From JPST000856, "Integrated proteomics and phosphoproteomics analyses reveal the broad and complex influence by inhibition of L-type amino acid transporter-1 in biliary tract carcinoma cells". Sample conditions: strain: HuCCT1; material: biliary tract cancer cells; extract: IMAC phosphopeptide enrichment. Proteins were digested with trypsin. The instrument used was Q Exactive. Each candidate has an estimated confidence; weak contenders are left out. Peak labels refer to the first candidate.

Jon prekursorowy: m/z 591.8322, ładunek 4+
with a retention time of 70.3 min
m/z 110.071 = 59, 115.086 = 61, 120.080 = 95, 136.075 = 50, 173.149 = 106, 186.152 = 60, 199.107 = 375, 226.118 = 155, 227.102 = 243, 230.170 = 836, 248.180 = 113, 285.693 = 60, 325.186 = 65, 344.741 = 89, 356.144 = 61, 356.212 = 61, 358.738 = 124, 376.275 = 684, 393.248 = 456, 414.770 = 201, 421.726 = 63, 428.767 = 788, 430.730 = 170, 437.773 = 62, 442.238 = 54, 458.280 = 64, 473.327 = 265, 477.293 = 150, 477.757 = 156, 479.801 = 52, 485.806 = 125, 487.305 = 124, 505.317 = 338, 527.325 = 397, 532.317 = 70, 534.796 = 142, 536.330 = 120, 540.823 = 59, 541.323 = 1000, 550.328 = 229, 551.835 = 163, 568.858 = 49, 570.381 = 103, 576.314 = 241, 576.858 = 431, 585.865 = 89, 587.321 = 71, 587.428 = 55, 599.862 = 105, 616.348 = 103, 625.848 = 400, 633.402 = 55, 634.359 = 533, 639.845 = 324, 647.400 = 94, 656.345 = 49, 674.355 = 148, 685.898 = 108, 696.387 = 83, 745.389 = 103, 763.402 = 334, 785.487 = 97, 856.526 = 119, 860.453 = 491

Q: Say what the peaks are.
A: y1 at 376.275; y2 at 505.317; y3 at 634.359; y4 at 763.402; y5 at 860.453; y5++ at 430.730; b1 at 587.428; b2++ at 358.738; b3++ at 442.238; b4++ at 477.757; b7++ at 639.845; b8++ at 696.387; y2-H2O at 487.305; y3-H2O at 616.348; y4-H2O at 745.389; y5-H2O++ at 421.726; b3-H3PO4 at 785.487; b3-H3PO4++ at 393.248; b4-H3PO4 at 856.526; b4-H3PO4++ at 428.767; b5-H3PO4++ at 477.293; b6-H3PO4++ at 541.323; b8-H3PO4++ at 647.400; p-H2O++++ at 587.321; int(PE-CO) at 199.107; int(PQ) at 226.118; int(PE) at 227.102; int(PQV) at 325.186; int(PEE) at 356.144; cleaved tag at 230.170

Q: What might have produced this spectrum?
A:
1. [TMT6plex]-K[TMT6plex]ES[Phospho]APQVLLPEEEK[TMT6plex] (very strong, 99%)

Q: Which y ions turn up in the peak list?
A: y1, y2, y3, y4 and y5.

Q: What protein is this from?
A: Isoform 1 of Rho guanine nucleotide exchange factor 7 (ARHGEF7, Q14155-1), residues 558 to 571; the same sequence is also encoded elsewhere (other genes: 1).